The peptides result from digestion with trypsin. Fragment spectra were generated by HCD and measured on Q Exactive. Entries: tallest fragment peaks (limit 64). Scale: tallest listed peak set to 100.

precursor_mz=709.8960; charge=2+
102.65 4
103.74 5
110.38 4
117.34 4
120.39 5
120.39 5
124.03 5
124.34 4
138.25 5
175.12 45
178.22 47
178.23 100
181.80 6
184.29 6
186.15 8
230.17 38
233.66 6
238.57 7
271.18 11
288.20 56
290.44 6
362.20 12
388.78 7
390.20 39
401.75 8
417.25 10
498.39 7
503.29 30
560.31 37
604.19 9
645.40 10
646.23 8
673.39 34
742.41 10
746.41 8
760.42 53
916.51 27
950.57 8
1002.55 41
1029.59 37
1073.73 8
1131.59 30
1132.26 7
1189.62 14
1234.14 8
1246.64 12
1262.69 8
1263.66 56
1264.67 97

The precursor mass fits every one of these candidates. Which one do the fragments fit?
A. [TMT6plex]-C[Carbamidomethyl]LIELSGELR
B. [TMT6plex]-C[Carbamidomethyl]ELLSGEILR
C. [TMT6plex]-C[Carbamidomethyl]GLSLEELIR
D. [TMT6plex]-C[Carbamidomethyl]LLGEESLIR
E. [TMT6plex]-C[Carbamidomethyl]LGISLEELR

(E)

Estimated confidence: 99%
Matched peaks: 175.12 [y1]; 288.20 [y2]; 417.25 [y3]; 746.41 [y6]; 916.51 [y8]; 1029.59 [y9]; 390.20 [b1]; 503.29 [b2]; 560.31 [b3]; 673.39 [b4]; 760.42 [b5]; 1002.55 [b7]; 1131.59 [b8]; 271.18 [y2-NH3]; 742.41 [b5-H2O]; 362.20 [a1]; 645.40 [a4]; 230.17 [intact tag]